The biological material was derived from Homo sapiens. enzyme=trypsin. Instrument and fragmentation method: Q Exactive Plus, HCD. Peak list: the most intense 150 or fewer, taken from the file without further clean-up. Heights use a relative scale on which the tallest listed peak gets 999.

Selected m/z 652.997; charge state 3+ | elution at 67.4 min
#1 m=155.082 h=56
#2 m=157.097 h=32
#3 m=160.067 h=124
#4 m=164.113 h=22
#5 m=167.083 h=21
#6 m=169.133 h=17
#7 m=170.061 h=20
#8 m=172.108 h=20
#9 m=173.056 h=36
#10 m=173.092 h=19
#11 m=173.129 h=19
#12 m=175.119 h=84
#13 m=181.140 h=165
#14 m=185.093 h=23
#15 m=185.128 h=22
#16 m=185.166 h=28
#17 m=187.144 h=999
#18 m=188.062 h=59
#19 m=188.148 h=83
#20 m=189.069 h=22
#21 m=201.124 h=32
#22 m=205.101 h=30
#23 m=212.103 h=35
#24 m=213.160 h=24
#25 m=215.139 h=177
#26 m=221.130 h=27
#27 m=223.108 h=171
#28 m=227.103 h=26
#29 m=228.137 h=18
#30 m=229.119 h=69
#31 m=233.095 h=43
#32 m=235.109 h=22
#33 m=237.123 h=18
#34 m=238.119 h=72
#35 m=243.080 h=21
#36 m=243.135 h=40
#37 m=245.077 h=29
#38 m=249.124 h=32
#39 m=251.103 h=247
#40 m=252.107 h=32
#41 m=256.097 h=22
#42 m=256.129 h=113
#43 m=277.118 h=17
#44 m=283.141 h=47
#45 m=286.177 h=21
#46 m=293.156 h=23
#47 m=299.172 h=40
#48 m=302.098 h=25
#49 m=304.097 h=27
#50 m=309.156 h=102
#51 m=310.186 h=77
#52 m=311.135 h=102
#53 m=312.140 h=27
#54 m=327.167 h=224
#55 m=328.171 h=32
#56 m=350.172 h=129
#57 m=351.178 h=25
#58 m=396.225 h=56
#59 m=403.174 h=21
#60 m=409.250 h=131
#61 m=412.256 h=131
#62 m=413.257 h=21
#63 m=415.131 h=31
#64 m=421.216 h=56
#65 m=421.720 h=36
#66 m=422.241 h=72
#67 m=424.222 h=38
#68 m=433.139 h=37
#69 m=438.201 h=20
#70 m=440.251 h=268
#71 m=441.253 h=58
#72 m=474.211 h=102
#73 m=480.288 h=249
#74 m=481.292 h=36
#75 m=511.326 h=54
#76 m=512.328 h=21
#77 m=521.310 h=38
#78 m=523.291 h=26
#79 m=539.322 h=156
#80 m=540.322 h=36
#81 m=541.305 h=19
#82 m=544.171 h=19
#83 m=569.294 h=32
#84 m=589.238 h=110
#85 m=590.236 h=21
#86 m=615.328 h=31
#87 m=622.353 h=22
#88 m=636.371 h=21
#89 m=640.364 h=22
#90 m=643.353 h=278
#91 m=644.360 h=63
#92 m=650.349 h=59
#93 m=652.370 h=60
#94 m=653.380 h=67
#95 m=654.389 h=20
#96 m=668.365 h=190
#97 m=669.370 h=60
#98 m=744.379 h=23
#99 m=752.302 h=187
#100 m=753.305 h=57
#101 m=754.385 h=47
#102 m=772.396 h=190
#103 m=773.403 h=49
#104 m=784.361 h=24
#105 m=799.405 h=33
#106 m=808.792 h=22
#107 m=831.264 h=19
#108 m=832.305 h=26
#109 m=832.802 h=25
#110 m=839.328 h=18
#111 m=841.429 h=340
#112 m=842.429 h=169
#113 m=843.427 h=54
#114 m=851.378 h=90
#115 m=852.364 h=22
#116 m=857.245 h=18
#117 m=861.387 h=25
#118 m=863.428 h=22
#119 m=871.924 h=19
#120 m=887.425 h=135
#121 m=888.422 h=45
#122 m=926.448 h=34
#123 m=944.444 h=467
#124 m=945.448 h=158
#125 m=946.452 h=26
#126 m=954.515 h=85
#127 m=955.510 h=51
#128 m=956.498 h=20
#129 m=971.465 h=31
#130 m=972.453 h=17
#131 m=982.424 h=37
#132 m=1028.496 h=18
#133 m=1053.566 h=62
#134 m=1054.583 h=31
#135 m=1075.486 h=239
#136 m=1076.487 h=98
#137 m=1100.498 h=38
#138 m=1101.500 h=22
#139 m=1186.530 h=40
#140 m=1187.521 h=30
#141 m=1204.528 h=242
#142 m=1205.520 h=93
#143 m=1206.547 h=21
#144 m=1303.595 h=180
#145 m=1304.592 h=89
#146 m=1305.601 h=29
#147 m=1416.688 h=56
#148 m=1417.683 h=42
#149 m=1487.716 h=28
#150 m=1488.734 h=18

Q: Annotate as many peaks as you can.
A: 181.14 is y1, 310.19 is y2, 409.25 is y3, 480.29 is y4, 643.35 is y5, 772.40 is y6, 887.43 is y7, 944.44 is y8, 1075.49 is y9, 1204.53 is y10, 1303.60 is y11, 1416.69 is y12, 1487.72 is y13, 871.92 is y16^2+, 215.14 is b2, 541.31 is b6, 164.11 is y1-NH3, 293.16 is y2-NH3, 754.39 is y6-H2O, 1186.53 is y10-H2O, 523.29 is b6-H2O, 636.37 is b7-H2O, 187.14 is a2, 155.08 is int. PG, 173.06 is int. GD, 173.09 is int. TA, 185.13 is int. AL, 185.17 is int. LV-CO, 189.07 is int. MG, 201.12 is int. VE-CO, 213.16 is int. LV, 229.12 is int. VE, 235.11 is int. YA, 238.12 is int. PGT-H2O, 245.08 is int. DE, 256.13 is int. PGT, 286.18 is int. TAL, 302.10 is int. GDE, 304.10 is int. MGD, 327.17 is int. PGTA, 433.14 is int. EMGD, 440.25 is int. PGTAL, 539.32 is int. PGTALV, 188.15 is a2 isotope, 328.17 is int. PGTA isotope, 441.25 is int. PGTAL isotope, 481.29 is y4 isotope, 540.32 is int. PGTALV isotope, 644.36 is y5 isotope, 773.40 is y6 isotope, 888.42 is y7 isotope, 945.45 is y8 isotope, 946.45 is y8 2nd isotope, 1076.49 is y9 isotope, 1304.59 is y11 isotope, 1305.60 is y11 2nd isotope, 1417.68 is y12 isotope

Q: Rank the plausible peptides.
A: TIPGTALVEMGDEYAVER(+6)
Probability correct: 0.99
Next best: none close

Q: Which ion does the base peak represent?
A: m/z 187.144 represents a2, namely the first 2 residues (TI), charge 1+, minus CO.

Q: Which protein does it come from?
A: Heterogeneous nuclear ribonucleoprotein L-like (HNRNPLL, Q8WVV9), residues 370 to 387.

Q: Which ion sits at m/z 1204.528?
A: The peak at m/z 1204.528 is the ion y10, which here means the last 10 residues (EMGDEYAVER), charge 1+.

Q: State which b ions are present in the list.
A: b2 and b6.